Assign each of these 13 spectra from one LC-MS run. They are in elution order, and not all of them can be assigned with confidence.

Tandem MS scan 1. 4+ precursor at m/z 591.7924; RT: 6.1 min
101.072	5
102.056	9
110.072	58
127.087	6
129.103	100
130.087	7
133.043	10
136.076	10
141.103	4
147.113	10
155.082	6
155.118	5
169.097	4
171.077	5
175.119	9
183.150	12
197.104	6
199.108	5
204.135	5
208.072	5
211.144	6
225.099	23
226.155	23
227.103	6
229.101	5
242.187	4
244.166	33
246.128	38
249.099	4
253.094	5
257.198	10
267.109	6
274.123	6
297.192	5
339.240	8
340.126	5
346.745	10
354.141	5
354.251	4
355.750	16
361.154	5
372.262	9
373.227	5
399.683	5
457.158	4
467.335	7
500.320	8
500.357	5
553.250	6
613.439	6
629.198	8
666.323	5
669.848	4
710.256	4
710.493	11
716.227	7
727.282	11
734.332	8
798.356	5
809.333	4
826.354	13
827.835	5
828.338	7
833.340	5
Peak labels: imm E = 102.056, imm H = 110.072, y1-H2O+ = 129.103, y1-NH3+ = 130.087, a1+ = 133.043, y1+ = 147.113, y2-H2O+ = 226.155, y2+ = 244.166, a2+ = 246.128, b2+ = 274.123, int PLK = 339.240, int SHD = 340.126, int SHE = 354.141, y3-H2O+ = 354.251, y6++ = 355.750, b3+ = 361.154, y3+ = 372.262, int PLKK = 467.335, y4+ = 500.357, y5+ = 613.439, y11++ = 669.848, y6+ = 710.493, b7+ = 727.282, a8+ = 798.356, b8+ = 826.354, b15++ = 827.835, b15++ 13C = 828.338
Assignment: C[+57.0215]LSHDGGVLSHESC[+57.0215]DPLKKPK
ID confidence: very strong, 99%
Alternative assignments: nothing close

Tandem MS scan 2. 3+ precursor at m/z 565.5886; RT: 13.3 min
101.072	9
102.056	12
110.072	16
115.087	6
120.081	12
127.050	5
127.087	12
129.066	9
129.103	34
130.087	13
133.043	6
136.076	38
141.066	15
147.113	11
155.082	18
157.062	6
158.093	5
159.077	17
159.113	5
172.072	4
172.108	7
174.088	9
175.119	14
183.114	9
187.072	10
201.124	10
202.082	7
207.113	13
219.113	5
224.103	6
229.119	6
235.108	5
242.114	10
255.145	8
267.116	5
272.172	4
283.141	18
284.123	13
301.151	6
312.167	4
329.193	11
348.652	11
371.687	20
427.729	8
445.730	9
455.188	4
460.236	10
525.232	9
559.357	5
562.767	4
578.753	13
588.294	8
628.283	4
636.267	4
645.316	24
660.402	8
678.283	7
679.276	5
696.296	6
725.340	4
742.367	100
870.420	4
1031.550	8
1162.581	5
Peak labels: imm Q = 101.072, imm E = 102.056, y1-NH3+ = 158.093, a2+ = 159.077, y1+ = 175.119, b2+ = 187.072, int PGS-H2O = 224.103, int PGS = 242.114, y2-NH3+ = 255.145, y2+ = 272.172, int PGQ = 283.141, b3+ = 284.123, y3-NH3+ = 312.167, y3+ = 329.193, y7++ = 371.687, int PGENG = 455.188, y4+ = 460.236, b6+ = 525.232, y5+ = 588.294, y6-NH3+ = 628.283, y6+ = 645.316, y7-NH3+ = 725.340, y7+ = 742.367, y9+ = 870.420
Assignment: GEPGSPGENGAPGQMGPR
ID confidence: very strong, 98%
Alternative assignments: nothing close
Looks chimeric with: NSVAYMDQQTGNLKK [z=3] - y1+ = 147.113, b2+ = 202.082, b3+ = 301.151, y5+ = 559.357, y6+ = 660.402, y9+ = 1031.550

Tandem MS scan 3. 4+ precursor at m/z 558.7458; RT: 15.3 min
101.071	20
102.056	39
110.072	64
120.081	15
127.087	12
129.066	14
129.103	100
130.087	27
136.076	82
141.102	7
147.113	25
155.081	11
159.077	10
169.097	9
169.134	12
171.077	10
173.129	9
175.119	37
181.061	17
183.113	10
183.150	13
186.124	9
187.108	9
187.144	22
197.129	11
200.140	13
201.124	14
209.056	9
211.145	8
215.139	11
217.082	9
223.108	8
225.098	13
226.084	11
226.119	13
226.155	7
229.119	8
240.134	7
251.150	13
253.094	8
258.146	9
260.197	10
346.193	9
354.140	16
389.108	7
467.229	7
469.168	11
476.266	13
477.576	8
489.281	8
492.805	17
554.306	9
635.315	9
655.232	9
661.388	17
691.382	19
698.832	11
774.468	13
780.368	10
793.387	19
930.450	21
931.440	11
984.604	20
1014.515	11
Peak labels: a1+ = 101.071, imm E = 102.056, imm H = 110.072, y1-H2O+ = 129.103, y1-NH3+ = 130.087, imm Y = 136.076, y1+ = 147.113, b2-H2O+ = 225.098, b2-NH3+ = 226.084, y2+ = 260.197, b3-H2O+ = 354.140, b4-H2O+ = 469.168, y5+ = 635.315, b6-H2O+ = 655.232, y12++ = 698.832, y13++ = 780.368, y7+ = 793.387, y8+ = 930.450
Assignment: QNEN[+0.9840]GEYTDHLHSASC[+57.0215]QIK
ID confidence: strong, 90%
Alternative assignments: nothing close

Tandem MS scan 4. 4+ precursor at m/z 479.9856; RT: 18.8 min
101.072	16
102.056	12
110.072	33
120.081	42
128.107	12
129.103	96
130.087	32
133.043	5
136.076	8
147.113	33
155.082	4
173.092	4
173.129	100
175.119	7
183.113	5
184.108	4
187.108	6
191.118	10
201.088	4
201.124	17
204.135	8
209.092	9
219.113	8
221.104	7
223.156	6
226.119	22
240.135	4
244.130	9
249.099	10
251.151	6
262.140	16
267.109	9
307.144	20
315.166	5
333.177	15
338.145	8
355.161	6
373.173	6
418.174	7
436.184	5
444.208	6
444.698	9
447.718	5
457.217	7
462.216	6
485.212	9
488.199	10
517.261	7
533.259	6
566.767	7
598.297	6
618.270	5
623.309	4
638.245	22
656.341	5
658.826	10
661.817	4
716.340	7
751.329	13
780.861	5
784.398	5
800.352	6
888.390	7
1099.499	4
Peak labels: imm Q = 101.072, imm E = 102.056, y1-H2O+ = 129.103, y1-NH3+ = 130.087, y1+ = 147.113, a2+ = 201.124, y2-H2O+ = 244.130, y2+ = 262.140, y3-H2O+ = 315.166, y3+ = 333.177, int DKE-H2O = 355.161, int DKE = 373.173, y4-H2O+ = 444.208, y4+ = 462.216, int DKEN[+0.9840] = 488.199, y5+ = 533.259, y10++ = 566.767, y11++ = 623.309, y12++ = 658.826, y13++ = 716.340, y14++ = 780.861
Assignment: LDKEN[+0.9840]ALDRAEQAEADK
ID confidence: weak, 50%
Alternative assignments: LDKEN[+0.9840]AIDRAEQAEADK (weak, 50%)

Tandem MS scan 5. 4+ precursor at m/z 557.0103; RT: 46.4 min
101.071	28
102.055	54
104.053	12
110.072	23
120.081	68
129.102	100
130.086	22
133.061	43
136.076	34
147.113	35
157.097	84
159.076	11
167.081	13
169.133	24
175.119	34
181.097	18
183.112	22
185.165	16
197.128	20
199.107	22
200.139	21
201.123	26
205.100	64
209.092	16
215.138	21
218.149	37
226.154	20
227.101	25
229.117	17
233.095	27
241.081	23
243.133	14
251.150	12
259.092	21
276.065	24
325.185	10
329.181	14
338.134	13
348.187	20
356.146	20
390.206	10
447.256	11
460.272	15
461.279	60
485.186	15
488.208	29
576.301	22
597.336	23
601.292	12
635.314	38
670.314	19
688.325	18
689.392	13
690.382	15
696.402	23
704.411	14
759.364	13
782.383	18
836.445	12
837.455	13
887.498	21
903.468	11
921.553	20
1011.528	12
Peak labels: imm E = 102.055, imm M = 104.053, imm H = 110.072, y1-H2O+ = 129.102, y1-NH3+ = 130.086, y1+ = 147.113, y2-H2O+ = 200.139, y2-NH3+ = 201.123, a2+ = 205.100, y2+ = 218.149, b2+ = 233.095, y3-H2O+ = 329.181, int EPE-H2O = 338.134, int EPE = 356.146, y4+ = 460.272, y8++ = 461.279, int EPEE = 485.186, y10++ = 576.301, y5+ = 597.336, y6+ = 696.402, int PKVHLE = 704.411, y8+ = 921.553
Assignment: TMEPEEEVEDDPKVHLEAK
ID confidence: strong, 90%
Alternative assignments: nothing close

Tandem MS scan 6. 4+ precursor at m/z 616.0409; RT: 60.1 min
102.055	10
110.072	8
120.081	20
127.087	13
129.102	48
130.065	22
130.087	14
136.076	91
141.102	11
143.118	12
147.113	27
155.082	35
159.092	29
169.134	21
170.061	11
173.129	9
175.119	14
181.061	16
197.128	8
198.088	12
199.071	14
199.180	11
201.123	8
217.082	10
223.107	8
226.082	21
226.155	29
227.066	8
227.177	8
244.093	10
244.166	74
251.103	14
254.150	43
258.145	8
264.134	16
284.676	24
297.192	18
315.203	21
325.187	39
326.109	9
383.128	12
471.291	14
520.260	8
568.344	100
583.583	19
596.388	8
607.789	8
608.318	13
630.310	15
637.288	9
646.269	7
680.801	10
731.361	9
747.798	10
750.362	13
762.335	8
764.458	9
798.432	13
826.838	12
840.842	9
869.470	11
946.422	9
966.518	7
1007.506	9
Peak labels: imm E = 102.055, y1-H2O+ = 129.102, y1-NH3+ = 130.087, imm Y = 136.076, y1+ = 147.113, imm W = 159.092, b2-H2O+ = 226.082, y2-H2O+ = 226.155, b2-NH3+ = 227.066, b2+ = 244.093, y2+ = 244.166, int VPG = 254.150, y6++ = 284.676, y3-H2O+ = 297.192, y3+ = 315.203, int PGVA = 325.187, y5+ = 471.291, y6+ = 568.344, b12-NH3++ = 747.798
Assignment: QDYSEEC[+57.0215]GRKEEWPVPGVAPK
ID confidence: strong, 90%
Alternative assignments: nothing close

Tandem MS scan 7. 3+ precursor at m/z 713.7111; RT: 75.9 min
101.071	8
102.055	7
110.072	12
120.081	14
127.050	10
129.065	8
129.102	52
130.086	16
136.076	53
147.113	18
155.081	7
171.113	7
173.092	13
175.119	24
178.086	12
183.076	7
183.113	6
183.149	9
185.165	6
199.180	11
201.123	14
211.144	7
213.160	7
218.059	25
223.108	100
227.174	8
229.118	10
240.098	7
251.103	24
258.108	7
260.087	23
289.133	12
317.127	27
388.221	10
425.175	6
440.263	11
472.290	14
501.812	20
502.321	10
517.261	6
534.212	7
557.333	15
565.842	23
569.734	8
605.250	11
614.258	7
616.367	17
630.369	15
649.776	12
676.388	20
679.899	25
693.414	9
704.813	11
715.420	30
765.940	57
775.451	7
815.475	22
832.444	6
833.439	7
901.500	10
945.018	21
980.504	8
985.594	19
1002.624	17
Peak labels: imm Q = 101.071, imm E = 102.055, imm Y = 136.076, int TA-H2O = 155.081, int AV = 171.113, int TA = 173.092, y1+ = 175.119, int VT-H2O = 183.113, int PI-CO = 183.149, int IV-CO = 185.165, int VT = 201.123, int PI = 211.144, int IV = 213.160, a2+ = 223.108, int VE = 229.118, int EQ-H2O = 240.098, b2+ = 251.103, int EQ = 258.108, int SGD = 260.087, y4+ = 440.263, y9++ = 501.812, y10-NH3++ = 557.333, y10++ = 565.842, y11++ = 630.369, y6-NH3+ = 676.388, y12++ = 679.899, y6+ = 693.414, y13++ = 715.420, y14++ = 765.940, y7-NH3+ = 775.451, y15++ = 815.475, y17++ = 901.500, y18++ = 945.018, y9-NH3+ = 985.594, y9+ = 1002.624
Assignment: SYSGDVTAVEQPIVPRPAPR
ID confidence: very strong, 99%
Alternative assignments: nothing close

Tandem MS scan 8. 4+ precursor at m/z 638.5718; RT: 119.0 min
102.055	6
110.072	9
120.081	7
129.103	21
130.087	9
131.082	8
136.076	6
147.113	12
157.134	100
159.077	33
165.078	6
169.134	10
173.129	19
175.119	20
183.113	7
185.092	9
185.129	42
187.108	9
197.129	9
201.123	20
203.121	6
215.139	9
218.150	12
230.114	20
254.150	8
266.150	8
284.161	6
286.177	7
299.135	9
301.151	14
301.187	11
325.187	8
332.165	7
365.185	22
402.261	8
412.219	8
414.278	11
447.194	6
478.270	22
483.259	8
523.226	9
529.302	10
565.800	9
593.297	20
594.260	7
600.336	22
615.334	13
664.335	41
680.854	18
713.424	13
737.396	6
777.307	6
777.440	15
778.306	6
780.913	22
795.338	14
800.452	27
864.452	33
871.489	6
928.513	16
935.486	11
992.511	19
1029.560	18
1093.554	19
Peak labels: imm E = 102.055, imm H = 110.072, y1+ = 175.119, y3+ = 402.261, b5+ = 523.226, y10++ = 565.800, b6+ = 594.260, y11++ = 615.334, y12++ = 680.854, y13++ = 737.396, b8-NH3+ = 778.306, y14++ = 780.913, b8+ = 795.338
Assignment: N[+0.9840]GNHVANSPVSIMVVQSEIGDARR
ID confidence: moderate, 70%
Alternative assignments: NGN[+0.9840]HVANSPVSIMVVQSEIGDARR (very weak, 20%)

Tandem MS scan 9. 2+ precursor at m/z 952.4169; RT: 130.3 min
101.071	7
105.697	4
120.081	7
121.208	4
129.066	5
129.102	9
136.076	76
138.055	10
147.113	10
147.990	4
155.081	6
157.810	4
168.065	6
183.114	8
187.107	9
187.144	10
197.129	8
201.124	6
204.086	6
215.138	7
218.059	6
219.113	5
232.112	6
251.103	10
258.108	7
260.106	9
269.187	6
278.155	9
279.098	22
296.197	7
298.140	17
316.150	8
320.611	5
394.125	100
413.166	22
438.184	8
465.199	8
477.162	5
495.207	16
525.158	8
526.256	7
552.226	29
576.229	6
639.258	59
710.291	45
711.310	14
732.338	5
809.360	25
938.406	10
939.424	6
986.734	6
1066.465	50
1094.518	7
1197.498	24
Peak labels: int GA-CO = 101.071, int GA = 129.066, y1-H2O+ = 129.102, imm Y = 136.076, y1+ = 147.113, int VT-H2O = 183.114, int TL-CO = 187.144, int TL-H2O = 197.129, int VT = 201.124, int TL = 215.138, int GC[+57.0215] = 218.059, a2+ = 251.103, int GAE = 258.108, int MGA = 260.106, y2+ = 278.155, b2+ = 279.098, int DVT-H2O = 298.140, int DVT = 316.150, b3+ = 394.125, y3+ = 438.184, y4+ = 495.207, y5+ = 552.226, b5-H2O+ = 576.229, y6+ = 639.258, y7+ = 710.291, y8+ = 809.360, y9+ = 938.406, y11+ = 1066.465, y12+ = 1197.498
Assignment: YDDVTLMGAEVASGGC[+57.0215]MK
ID confidence: very strong, 99%
Alternative assignments: nothing close

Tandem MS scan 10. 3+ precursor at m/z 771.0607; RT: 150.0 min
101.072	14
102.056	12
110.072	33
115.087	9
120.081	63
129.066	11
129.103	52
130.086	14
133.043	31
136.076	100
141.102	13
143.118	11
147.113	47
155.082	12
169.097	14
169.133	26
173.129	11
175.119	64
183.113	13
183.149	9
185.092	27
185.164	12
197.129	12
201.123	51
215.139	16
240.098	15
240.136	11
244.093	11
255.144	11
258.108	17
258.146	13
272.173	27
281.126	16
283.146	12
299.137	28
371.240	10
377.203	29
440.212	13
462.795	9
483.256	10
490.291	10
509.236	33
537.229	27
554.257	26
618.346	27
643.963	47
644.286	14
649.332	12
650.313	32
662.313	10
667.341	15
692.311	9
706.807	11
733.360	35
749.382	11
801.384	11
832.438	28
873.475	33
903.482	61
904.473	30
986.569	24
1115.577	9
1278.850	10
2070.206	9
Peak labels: a1+ = 101.072, imm E = 102.056, y1-H2O+ = 129.103, y1-NH3+ = 130.086, imm C(cam) = 133.043, y1+ = 147.113, y2-H2O+ = 258.146, int PSN-H2O = 281.126, int PSN = 299.137, y3+ = 377.203, int PSNIA = 483.256, y4+ = 490.291, b6-NH3+ = 537.229, b6+ = 554.257, y5+ = 618.346, b7-H2O+ = 649.332, b7-NH3+ = 650.313, b7+ = 667.341, b8-NH3+ = 749.382, y7+ = 832.438, y8+ = 903.482
Assignment: QGN[+0.9840]GPVLVC[+57.0215]APSNIAVDQLTEK
ID confidence: strong, 90%
Alternative assignments: nothing close

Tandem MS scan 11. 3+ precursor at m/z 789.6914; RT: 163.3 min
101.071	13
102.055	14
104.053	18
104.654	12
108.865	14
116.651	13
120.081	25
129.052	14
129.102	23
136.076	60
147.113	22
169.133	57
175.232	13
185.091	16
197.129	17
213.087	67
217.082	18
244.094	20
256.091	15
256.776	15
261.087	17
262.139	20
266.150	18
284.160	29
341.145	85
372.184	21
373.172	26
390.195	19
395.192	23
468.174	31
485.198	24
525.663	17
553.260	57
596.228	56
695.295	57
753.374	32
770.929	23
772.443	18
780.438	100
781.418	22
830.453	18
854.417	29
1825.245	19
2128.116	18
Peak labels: imm Q = 101.071, imm E = 102.055, imm M = 104.053, y1-H2O+ = 129.102, imm Y = 136.076, y1+ = 147.113, b3+ = 256.091, y2+ = 262.139, int VSP-H2O = 266.150, int VSP = 284.160, int PDQ = 341.145, y3-H2O+ = 372.184, y3-NH3+ = 373.172, y3+ = 390.195, b5+ = 468.174, y4+ = 553.260, b6+ = 596.228, b7+ = 695.295, y6+ = 753.374, y7+ = 854.417
Assignment: [-17.0265]-QGSPDQVSPVSEMTSTSLYQDK
ID confidence: strong, 90%
Alternative assignments: nothing close

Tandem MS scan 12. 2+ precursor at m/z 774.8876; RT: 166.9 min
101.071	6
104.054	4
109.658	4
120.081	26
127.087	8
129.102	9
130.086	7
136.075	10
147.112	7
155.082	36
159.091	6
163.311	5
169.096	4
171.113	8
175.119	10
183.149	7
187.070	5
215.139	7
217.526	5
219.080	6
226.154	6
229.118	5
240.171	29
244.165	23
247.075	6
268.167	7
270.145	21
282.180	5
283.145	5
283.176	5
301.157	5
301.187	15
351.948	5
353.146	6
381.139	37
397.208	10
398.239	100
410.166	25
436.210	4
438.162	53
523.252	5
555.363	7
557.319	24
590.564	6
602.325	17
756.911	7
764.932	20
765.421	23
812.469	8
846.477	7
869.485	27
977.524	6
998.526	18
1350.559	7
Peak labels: imm Q = 101.071, imm F = 120.081, int PG-CO = 127.087, y1-H2O+ = 129.102, y1-NH3+ = 130.086, y1+ = 147.112, int PG = 155.082, int GI = 171.113, int EG = 187.070, y2-H2O+ = 226.154, y2+ = 244.165, int PGI = 268.167, y3-H2O+ = 283.176, y3+ = 301.187, a4+ = 353.146, b4+ = 381.139, int PGIE = 397.208, y4+ = 398.239, a5+ = 410.166, b5+ = 438.162, y6+ = 602.325, y8+ = 812.469, y9+ = 869.485, y10+ = 998.526
Assignment: [-17.0265]-QGDPGIEGPIGFPGPK
ID confidence: very strong, 98%
Alternative assignments: nothing close

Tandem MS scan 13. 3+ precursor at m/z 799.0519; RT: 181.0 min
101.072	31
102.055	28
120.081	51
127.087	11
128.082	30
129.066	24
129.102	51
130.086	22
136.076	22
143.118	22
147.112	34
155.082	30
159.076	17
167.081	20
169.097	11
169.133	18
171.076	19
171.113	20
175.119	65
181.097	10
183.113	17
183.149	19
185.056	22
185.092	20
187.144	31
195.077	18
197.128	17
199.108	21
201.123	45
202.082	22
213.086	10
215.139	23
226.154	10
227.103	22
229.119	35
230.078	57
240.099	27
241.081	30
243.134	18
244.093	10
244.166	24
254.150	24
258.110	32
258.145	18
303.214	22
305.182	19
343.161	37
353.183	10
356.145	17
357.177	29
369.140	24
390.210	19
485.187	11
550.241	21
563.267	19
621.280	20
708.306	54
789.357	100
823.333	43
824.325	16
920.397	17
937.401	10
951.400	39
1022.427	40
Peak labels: imm Q = 101.072, imm E = 102.055, imm F = 120.081, y1+ = 175.119, a2+ = 201.123, b2+ = 229.119, b3+ = 357.177, y3+ = 390.210, y4+ = 550.241, y5+ = 621.280, y6+ = 708.306, y7+ = 823.333, y8+ = 951.400, y9+ = 1022.427
Assignment: VEQLFQVMN[+0.9840]GILAQDSAC[+57.0215]SQR
ID confidence: strong, 85%
Alternative assignments: VEQLFQ[+0.9840]VMNGILAQDSAC[+57.0215]SQR (very weak, 10%)

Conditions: The analysed material came from Homo sapiens. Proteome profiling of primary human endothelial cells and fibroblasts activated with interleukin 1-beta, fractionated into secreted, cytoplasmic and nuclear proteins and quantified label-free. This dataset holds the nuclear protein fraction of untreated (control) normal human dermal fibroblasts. Sample details: material: primary fibroblasts; treatment: untreated control; extract: nuclear protein fraction; method: LC-MS/MS Q Exactive, data-dependent, label-free. The digestion used trypsin. Spectra were acquired by HCD fragmentation.